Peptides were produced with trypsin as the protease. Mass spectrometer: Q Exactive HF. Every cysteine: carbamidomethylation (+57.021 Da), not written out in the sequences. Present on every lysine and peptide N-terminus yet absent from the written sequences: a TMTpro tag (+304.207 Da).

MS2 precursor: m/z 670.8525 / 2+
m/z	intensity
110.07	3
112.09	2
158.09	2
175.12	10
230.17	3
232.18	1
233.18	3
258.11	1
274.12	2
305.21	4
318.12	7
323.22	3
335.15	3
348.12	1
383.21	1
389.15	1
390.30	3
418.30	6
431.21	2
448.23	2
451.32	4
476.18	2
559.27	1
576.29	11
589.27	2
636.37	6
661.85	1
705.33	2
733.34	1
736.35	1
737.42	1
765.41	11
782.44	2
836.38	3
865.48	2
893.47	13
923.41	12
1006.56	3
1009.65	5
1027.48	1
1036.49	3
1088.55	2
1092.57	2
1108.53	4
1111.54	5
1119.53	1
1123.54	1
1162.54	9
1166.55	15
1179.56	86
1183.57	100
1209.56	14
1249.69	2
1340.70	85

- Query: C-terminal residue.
  Arginine (R)

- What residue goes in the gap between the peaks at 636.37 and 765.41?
  The difference is 129.04, which corresponds to glutamate (E), residue mass 129.04.

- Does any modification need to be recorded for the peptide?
  No modification to report.

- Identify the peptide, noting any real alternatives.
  {"LSMEQICR": "99%"}

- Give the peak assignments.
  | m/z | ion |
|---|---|
| 112.09 | Imm-R-NH3 |
| 158.09 | y1-NH3 |
| 175.12 | y1 |
| 305.21 | tag ion |
| 318.12 | y2-NH3 |
| 335.15 | y2 |
| 348.12 | int(SME) |
| 389.15 | int(MEQ) |
| 390.30 | a1 |
| 418.30 | b1 |
| 431.21 | y3-NH3 |
| 448.23 | y3 |
| 476.18 | int(SMEQ) |
| 559.27 | y4-NH3 |
| 576.29 | y4 |
| 636.37 | b3 |
| 661.85 | precursor-H2O++ |
| 705.33 | y5 |
| 737.42 | a4 |
| 765.41 | b4 |
| 836.38 | y6 |
| 865.48 | a5 |
| 893.47 | b5 |
| 923.41 | y7 |
| 1006.56 | b6 |
| 1340.70 | precursor |

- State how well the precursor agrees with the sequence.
  m/z calculated: 670.8529. Resulting error: -0.6 ppm.

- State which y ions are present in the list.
  y1, y2, y3, y4, y5, y6 and y7.